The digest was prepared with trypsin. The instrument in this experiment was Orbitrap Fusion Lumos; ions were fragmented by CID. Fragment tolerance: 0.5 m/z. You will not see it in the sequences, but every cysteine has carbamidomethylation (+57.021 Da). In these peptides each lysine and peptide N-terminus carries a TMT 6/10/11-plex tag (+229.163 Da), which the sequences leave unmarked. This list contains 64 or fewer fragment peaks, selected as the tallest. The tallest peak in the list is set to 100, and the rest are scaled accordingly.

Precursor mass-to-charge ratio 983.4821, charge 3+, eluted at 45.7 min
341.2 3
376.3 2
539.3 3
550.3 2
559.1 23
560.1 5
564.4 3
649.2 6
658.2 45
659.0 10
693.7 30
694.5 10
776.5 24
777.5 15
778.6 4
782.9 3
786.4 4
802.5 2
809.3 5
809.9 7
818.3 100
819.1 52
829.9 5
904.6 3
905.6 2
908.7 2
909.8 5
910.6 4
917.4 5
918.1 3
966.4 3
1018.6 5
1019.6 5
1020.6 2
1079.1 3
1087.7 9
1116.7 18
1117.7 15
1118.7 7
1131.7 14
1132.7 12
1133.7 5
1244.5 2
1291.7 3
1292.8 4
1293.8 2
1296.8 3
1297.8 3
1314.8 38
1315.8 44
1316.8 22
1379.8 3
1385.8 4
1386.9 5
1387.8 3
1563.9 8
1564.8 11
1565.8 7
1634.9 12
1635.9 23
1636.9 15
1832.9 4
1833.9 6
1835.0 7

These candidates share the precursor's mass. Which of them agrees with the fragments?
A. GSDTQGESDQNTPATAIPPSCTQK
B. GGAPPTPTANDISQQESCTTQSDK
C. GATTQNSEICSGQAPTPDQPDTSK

The peptide is GATTQNSEICSGQAPTPDQPDTSK (C). Per candidate, the matched b and y ions number 3 for A, 3 for B and 21 for C.

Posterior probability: 0.99
Assigned peaks: 818.3 [b(14) 2+]; 658.2 [y(10) 2+]; 1314.8 [y(10)]; 693.7 [y(11) 2+]; 776.5 [y(5)]; 559.1 [y(8) 2+]; 1116.7 [y(8)]; 1117.7 [y(8) iso1]; 777.5 [y(5) iso1]; 1131.7 [b(9)]; 1132.7 [b(9) iso1]; 1634.9 [b(14)]; 1563.9 [b(13)]; 1018.6 [b(8)]; 1385.8 [y(11)]; 1832.9 [b(16)]; 564.4 [y(3)]; 904.6 [y(6)]; 1291.7 [b(10)]; 966.4 [y(16) 2+]; 376.3 [y(1)]; 802.5 [b(6)]; 905.6 [y(6) iso1]